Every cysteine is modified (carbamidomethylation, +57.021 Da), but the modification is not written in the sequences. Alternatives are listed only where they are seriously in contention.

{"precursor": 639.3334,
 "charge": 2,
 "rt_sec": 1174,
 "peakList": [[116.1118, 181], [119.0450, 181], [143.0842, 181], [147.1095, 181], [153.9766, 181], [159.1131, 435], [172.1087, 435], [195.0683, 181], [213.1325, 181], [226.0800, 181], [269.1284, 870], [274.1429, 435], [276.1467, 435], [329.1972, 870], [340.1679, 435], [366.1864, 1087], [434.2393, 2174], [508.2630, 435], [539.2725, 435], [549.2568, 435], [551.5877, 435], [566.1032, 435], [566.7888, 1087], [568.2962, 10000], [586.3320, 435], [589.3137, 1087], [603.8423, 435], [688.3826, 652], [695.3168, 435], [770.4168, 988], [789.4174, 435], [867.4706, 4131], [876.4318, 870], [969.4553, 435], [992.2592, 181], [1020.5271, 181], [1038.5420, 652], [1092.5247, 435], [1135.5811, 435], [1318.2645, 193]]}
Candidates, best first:
1. AAPGNPPSGSIPGR [probable, 90%]
Precursor mass error: -0.1 ppm | Explained intensity: 59% | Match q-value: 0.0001 | Protein: Pyrophosphate--fructose 6-phosphate 1-phosphotransferase subunit beta (PFP-BETA, A0A2R6QCT0) | Taxon: Actinidia chinensis | Order not shown by the fragments: G4-N5, P7-S8, G9-I11, P12-R14
Peak labels: 329.1972 y3 | 586.3320 y6 | 770.4168 y8 | 867.4706 y9 | 434.2393 y9^2 | 1038.5420 y11 | 1135.5811 y12 | 568.2962 y12^2 | 143.0842 b2 | 1020.5271 y11-H2O

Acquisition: The origin of the sample is Actinidia chinensis. Sample conditions: material: extracellular vesicles from pollen; treatment: germinated pollen; medium: germination medium (10% sucrose, boric acid, calcium nitrate). The proteins were cleaved with trypsin. Instrument of acquisition: TripleTOF 6600.